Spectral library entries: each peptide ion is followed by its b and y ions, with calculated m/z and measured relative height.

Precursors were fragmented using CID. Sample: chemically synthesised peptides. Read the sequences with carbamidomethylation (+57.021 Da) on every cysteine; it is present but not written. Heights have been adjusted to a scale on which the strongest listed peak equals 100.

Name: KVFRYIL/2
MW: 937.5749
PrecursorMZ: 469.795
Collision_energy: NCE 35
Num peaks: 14
228.171 5 b2+
245.186 4 y2+
347.705 4 b5++
356.213 5 y5++
375.239 2 b3+
404.247 100 b6++
405.747 12 y6++
408.249 3 y3+
531.340 5 b4+
564.350 5 y4+
694.404 5 b5+
711.419 77 y5+
807.488 8 b6+
810.487 77 y6+

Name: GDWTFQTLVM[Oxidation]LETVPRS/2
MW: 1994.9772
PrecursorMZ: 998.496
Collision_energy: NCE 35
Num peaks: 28
359.135 100 b3+
458.272 25 y4+
460.183 6 b4+
524.279 4 y9++
559.320 40 y5+
607.251 6 b5+
688.362 29 y6+
695.374 4 y12++
735.310 8 b6+
768.908 4 y13++
801.446 25 y7+
836.357 4 b7+
912.472 17 y15++
945.975 10 b16++
948.482 44 y8+
949.441 31 b8+
969.985 4 y16++
1047.550 42 y9+
1048.510 38 b9+
1160.634 17 y10+
1195.545 8 b10+
1261.682 21 y11+
1308.629 15 b11+
1389.741 10 y12+
1437.672 23 b12+
1536.809 4 y13+
1538.720 17 b13+
1637.788 56 b14+

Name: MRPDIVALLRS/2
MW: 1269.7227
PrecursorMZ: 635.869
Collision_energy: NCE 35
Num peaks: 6
288.149 20 b2+
500.229 100 b4+
583.347 80 b10++
771.509 80 y7+
896.502 20 b8+
983.588 80 y9+

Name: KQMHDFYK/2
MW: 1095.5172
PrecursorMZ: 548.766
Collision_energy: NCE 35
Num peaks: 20
257.161 8 b2+
263.134 3 b4++
286.639 2 y4++
310.176 15 y2+
320.647 2 b5++
355.169 2 y5++
388.201 13 b3+
394.181 5 b6++
420.689 8 y6++
457.245 100 y3+
475.713 97 b7++
484.718 79 y7++
525.260 29 b4+
572.271 24 y4+
640.287 72 b5+
709.330 30 y5+
787.356 18 b6+
840.371 74 y6+
950.419 60 b7+
968.429 86 y7+

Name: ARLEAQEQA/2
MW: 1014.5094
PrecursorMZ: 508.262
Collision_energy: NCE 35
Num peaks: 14
218.114 5 y2+
228.146 3 b2+
335.188 1 b6++
341.230 1 b3+
347.156 7 y3+
399.709 14 b7++
463.738 100 b8++
470.272 10 b4+
475.215 5 y4+
541.309 8 b5+
546.252 5 y5+
669.368 25 b6+
788.378 3 y7+
798.410 17 b7+